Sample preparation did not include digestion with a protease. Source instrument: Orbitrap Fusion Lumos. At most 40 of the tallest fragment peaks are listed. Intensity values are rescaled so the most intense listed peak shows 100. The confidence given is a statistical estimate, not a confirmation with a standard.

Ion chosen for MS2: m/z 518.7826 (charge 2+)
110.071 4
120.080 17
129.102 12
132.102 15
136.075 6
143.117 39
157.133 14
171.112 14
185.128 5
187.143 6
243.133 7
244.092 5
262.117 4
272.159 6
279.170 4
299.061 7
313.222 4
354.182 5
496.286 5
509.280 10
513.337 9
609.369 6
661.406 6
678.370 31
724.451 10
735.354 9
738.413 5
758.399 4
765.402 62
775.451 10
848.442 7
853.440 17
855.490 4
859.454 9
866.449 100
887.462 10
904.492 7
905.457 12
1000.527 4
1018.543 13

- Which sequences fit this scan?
  - GLTSGRWFL: high

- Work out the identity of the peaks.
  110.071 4 n/a
120.080 17 Imm-F
129.102 12 n/a
132.102 15 y1
136.075 6 n/a
143.117 39 a2
157.133 14 n/a
171.112 14 b2
185.128 5 n/a
187.143 6 n/a
243.133 7 n/a
244.092 5 n/a
262.117 4 n/a
272.159 6 b3
279.170 4 y2
299.061 7 n/a
313.222 4 n/a
354.182 5 n/a
496.286 5 n/a
509.280 10 n/a
513.337 9 n/a
609.369 6 n/a
661.406 6 n/a
678.370 31 y5
724.451 10 n/a
735.354 9 n/a
738.413 5 n/a
758.399 4 b7
765.402 62 y6
775.451 10 n/a
848.442 7 y7-18
853.440 17 n/a
855.490 4 n/a
859.454 9 n/a
866.449 100 y7
887.462 10 n/a
904.492 7 n/a
905.457 12 b8
1000.527 4 n/a
1018.543 13 n/a

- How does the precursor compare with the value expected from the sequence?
  The error is +0.5 ppm, given a calculated m/z of 518.7824.

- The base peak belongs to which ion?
  m/z 866.449 = y7; the last 7 residues (TSGRWFL), charge 1+.

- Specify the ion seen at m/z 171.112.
  That's b2 at m/z 171.112, in other words the first 2 residues (GL), charge 1+.